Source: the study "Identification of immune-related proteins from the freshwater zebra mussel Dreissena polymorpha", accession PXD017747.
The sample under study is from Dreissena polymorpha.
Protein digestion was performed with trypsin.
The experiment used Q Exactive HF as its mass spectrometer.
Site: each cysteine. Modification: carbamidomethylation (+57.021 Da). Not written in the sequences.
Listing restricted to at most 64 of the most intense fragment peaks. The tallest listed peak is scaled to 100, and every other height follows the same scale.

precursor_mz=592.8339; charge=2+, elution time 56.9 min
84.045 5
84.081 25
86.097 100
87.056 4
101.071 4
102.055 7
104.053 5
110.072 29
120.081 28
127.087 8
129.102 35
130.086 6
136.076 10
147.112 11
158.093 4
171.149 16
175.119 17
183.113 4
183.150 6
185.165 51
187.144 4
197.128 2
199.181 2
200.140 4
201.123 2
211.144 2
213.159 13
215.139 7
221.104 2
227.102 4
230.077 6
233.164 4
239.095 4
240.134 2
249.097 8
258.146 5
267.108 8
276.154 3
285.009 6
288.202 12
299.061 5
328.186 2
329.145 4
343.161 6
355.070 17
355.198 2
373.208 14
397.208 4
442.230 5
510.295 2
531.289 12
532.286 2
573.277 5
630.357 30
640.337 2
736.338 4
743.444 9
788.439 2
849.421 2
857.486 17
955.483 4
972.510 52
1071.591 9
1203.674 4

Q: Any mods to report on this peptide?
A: Negative.

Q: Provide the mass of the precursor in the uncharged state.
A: 1183.653 Da, obtained as 2 × (m/z − 1.00728).

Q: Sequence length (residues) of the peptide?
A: A total of 10 residues.

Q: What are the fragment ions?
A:
175.119,y1 +R
288.202,y2 +I
531.289,y4 +NE
630.357,y5 +V
743.444,y6 +I
857.486,y7 +N
972.510,y8 +D
1071.591,y9 +V
213.159,b2 +IV
328.186,b3 +D
442.230,b4 +N
158.093,y1-NH3
955.483,y8-NH3
185.165,a2
230.077,internal DN
329.145,internal VDN
343.161,internal DNI
84.045,Imm-E-H2O
86.097,Imm-L/I
87.056,Imm-N
102.055,Imm-E

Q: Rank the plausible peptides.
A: IVDNIVNEIR, firm, 99%

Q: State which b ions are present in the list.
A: b2, b3 and b4.